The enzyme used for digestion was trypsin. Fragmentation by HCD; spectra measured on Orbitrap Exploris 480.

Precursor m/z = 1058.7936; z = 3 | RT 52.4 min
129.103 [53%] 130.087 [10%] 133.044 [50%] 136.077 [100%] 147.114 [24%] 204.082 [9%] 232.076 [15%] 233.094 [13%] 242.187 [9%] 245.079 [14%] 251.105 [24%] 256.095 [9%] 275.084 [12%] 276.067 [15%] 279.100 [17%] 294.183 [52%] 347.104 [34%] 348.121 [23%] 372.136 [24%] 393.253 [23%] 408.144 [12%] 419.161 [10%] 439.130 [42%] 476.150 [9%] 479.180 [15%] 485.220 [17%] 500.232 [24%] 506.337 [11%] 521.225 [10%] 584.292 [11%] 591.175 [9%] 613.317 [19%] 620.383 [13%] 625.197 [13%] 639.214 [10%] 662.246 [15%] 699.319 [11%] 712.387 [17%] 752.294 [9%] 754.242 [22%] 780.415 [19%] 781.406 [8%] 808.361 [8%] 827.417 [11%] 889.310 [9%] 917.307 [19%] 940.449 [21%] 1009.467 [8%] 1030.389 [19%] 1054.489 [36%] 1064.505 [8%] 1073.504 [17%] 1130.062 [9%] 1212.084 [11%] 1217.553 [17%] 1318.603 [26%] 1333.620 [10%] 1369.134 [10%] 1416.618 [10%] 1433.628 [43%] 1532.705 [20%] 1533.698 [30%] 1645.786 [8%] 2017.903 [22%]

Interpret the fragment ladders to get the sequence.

With m/z 1058.7936 and charge 3+, the precursor has a neutral mass of 3173.359 Da.

y-ion series, C-terminus onward, starting at 19.018 (water plus a proton):
y1 147.114: +128.096 = K
y2 294.183: +147.069 = F
y3 393.253: +99.070 = V
y4 506.337: +113.084 = L/I
y5 620.383: +114.046 = N
y6 780.415: +160.032 = C(+57.02)
y7 940.449: +160.034 = C(+57.02)
y8 1054.489: +114.040 = N
y9 1217.553: +163.064 = Y
y10 1318.603: +101.050 = T
y11 1433.628: +115.025 = D
y12 1532.705: +99.077 = V
y13 1645.786: +113.081 = L/I
Taking the last y ion from MH+ leaves 1528.58 = a gap, not read here

b series, read from the N-terminus, beginning at a proton (1.007):
b2 279.100: +278.093 = tentatively D + Y, or F + M, or M + M(+15.99), order unknown
b3 439.130: +160.030 = C(+57.02)
b? 625.197: +186.067 = tentatively W, or A + D, or E + G, order unknown
b? 754.242: +129.045 = E
b? 917.307: +163.065 = Y
b? 1030.389: +113.082 = L/I

b 1030.389 plus y 1645.786 differs from the neutral mass plus two protons by 499.20 = a gap, not read here

From these steps alone: [278.093]C(+57.02)[186.067]EYL[499.20]LVDTYNC(+57.02)C(+57.02)NLVFK. L stands for leucine or isoleucine, which have the same mass.

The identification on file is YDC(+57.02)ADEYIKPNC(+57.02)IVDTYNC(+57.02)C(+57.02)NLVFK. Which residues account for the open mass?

YD weighs 278.090, for the gap of 278.093.
AD weighs 186.064, for the gap of 186.067.
KPNC(+57.02) weighs 499.221, for the gap of 499.20.
The peptide's calculated mass is 3173.360 Da.

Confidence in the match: 99%
Ion assignments:
y1-H2O	129.10
y1-NH3	130.09
Imm-C(cam)	133.04
Imm-Y	136.08
y1	147.11
int(C(+57.02)A-CO)	204.08
int(C(+57.02)A)	232.08
int(IK)	242.19
int(DE)	245.08
a2	251.11
int(NC(+57.02))	275.08
int(DC(+57.02))	276.07
b2	279.10
y2	294.18
int(DC(+57.02)A)	347.10
int(PNC(+57.02))	372.14
y3	393.25
int(DEY)	408.14
b3	439.13
int(C(+57.02)ADE)	476.15
int(ADEY)	479.18
int(PNC(+57.02)I)	485.22
int(KPNC(+57.02))	500.23
y4	506.34
int(DEYI)	521.23
int(PNC(+57.02)IV)	584.29
y5	620.38
b5	625.20
int(PNC(+57.02)IVD)	699.32
b6	754.24
y6	780.42
a7	889.31
b7	917.31
y7	940.45
b8	1030.39
y8	1054.49
y17-NH3++	1064.51
y9	1217.55
y10	1318.60
y11	1433.63
y12	1532.71
y12 isotope	1533.70
y13	1645.79